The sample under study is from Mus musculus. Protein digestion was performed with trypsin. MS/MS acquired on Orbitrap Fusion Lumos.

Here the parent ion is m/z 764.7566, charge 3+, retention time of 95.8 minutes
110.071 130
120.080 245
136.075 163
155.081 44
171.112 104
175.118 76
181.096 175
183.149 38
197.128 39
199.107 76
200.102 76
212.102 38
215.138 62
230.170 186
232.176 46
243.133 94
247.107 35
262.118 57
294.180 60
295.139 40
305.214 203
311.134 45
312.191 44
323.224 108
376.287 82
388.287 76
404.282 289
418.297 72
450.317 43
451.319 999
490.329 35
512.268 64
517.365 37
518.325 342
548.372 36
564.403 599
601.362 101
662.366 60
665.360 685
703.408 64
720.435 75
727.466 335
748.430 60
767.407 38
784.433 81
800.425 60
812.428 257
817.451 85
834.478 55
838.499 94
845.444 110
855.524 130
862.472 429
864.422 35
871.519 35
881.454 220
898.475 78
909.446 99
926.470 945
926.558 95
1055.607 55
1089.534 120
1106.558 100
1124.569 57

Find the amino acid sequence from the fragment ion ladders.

Taking the precursor at m/z 764.7566 with its charge of 3+, we get a neutral mass of 2291.248 Da.

With water plus a proton (19.018) as the starting point, the y ladder from the C-terminus reads:
y1 451.319: +432.301 = K(+304.21)
y2 564.403: +113.084 = L/I
y3 727.466: +163.063 = Y
y4 855.524: +128.058 = Q
y5 926.558: +71.034 = A
y6 1055.607: +129.049 = E
The last y ion falls 1236.65 short of MH+, which corresponds to a gap that this step does not resolve

b ladder, starting at 1.007 for a proton, read from the N-terminus:
b1 404.282: +403.275 = V with the terminal +304.21
b2 518.325: +114.043 = N
b3 665.360: +147.035 = M(+15.99)
b4 812.428: +147.068 = F
b5 926.470: +114.042 = N
b7 1124.569: +198.099 = a gap, perhaps P + T

Joining the ladders at b 1124.569 and y 1055.607: 113.09 = L/I

Partial sequence: (+304.21)-VNM(+15.99)FN<198.099>LEAQYLK(+304.21). Leu and Ile weigh the same, so both are written L.

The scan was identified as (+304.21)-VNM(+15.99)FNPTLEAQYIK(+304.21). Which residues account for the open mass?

Gap 198.099 -> PT (198.100)
The whole peptide comes to 2291.248 Da, against 2291.248 measured.

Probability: 99%
Peak identities: 120.08 = imm F; 136.08 = imm Y; 171.11 = internal PT-CO; 181.10 = internal PT-H2O; 197.13 = internal TL-H2O; 199.11 = internal PT; 200.10 = internal AQ; 212.10 = internal NP; 215.14 = internal TL; 243.13 = internal LE; 262.12 = internal FN; 294.18 = internal PTL-H2O; 305.21 = tag ion; 312.19 = internal PTL; 376.29 = a1; 404.28 = b1; 451.32 = y1; 490.33 = a2; 512.27 = internal PTLEA; 518.33 = b2; 564.40 = y2; 601.36 = b3-CH4SO; 665.36 = b3; 727.47 = y3; 748.43 = b4-CH4SO; 784.43 = a4; 812.43 = b4; 838.50 = y4-NH3; 855.52 = y4; 862.47 = b5-CH4SO; 898.48 = a5; 909.45 = b5-NH3; 926.47 = b5; 926.56 = y5; 1055.61 = y6; 1106.56 = b7-H2O; 1124.57 = b7